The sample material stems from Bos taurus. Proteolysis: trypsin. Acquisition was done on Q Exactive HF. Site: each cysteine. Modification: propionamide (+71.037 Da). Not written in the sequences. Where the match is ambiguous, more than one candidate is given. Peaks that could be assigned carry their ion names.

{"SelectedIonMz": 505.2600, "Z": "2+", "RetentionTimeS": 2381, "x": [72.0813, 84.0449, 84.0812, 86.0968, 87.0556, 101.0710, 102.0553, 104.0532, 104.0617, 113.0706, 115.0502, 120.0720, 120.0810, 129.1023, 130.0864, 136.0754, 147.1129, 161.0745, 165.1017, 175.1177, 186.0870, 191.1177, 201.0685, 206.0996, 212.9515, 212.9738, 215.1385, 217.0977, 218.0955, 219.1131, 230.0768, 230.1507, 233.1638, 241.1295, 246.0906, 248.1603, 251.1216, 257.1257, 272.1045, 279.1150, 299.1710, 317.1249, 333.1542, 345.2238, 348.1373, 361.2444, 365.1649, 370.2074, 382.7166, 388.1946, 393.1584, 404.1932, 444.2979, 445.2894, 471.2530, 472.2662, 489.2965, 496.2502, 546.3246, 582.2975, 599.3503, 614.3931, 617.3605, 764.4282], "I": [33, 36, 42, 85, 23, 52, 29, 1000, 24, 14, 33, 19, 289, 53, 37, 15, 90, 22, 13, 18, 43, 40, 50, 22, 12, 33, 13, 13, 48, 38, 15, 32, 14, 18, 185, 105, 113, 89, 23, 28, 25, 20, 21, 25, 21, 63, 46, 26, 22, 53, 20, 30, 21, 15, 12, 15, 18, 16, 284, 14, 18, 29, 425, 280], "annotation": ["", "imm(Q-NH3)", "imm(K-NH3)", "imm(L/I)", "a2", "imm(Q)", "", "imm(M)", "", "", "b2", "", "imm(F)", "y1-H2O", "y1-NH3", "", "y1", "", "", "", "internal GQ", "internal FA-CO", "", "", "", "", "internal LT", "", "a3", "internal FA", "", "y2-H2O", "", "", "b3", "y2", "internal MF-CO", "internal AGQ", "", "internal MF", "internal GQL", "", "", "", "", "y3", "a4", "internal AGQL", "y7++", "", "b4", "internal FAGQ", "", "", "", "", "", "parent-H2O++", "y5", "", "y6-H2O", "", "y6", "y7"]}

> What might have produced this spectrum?
1. GGMFAGQLTK (firm)

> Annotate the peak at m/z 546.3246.
The signal at m/z 546.3246 is annotated y5: the last 5 residues (GQLTK), charge 1+.

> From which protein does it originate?
Lysophosphatidic acid phosphatase type 6 (ACP6, A6H757), residues 118 to 127.

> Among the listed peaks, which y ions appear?
y1, y2, y3, y5, y6 and y7.

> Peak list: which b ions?
b2, b3 and b4.